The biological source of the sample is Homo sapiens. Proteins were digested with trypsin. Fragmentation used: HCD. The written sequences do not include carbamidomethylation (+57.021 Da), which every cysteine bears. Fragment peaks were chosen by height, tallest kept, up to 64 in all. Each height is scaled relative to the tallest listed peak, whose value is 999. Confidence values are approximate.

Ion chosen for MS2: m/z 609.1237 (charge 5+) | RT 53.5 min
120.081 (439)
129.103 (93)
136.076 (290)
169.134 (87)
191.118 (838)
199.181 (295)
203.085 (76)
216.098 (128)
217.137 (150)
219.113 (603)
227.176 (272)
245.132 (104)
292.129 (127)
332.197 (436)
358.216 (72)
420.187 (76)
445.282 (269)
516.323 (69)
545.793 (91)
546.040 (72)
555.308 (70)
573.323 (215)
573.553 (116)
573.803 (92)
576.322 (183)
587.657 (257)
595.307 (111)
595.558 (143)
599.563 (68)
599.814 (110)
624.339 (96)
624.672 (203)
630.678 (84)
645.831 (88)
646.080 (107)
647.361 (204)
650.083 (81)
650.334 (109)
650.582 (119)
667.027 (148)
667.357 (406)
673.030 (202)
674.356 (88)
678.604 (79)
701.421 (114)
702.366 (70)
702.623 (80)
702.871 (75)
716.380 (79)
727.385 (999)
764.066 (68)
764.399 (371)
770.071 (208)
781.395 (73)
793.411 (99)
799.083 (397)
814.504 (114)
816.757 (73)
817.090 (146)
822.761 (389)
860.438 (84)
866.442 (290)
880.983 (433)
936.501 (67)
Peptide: AFLLMASQYQQPHENDVAALLKPISEK
How sure: 0.99
PTMs: none
Theoretical neutral mass: 3040.5692 Da
Share of listed intensity explained: 70%
Backbone bonds with an ion: 13 of 26
Species: Homo sapiens
Measured neutral mass: 3040.582 Da
Stretches of unproven order: A1-F2, H13-L20, P23-K27
What each peak is:
727.385: y19^3
191.118: a2
219.113: b2
120.081: imm. F
332.197: b3
880.983: y16^2
799.083: y21^3
822.761: y22^3
199.181: int(LL-CO)
136.076: imm. Y
866.442: y23^3
227.176: int(LL)
445.282: b4
587.657: y16^3
573.323: y5
770.071: y20^3
647.361: b6
673.030: y18^3
576.322: b5
217.137: int(LM-CO)
216.098: int(SQ)
292.129: int(QY)
814.504: y7
701.421: y6
245.132: int(LM)
129.103: y1-H2O
716.380: b7-H2O
420.187: int(QYQ)
203.085: int(MA)
358.216: int(LLM)
555.308: y15^3
936.501: y17-NH3^2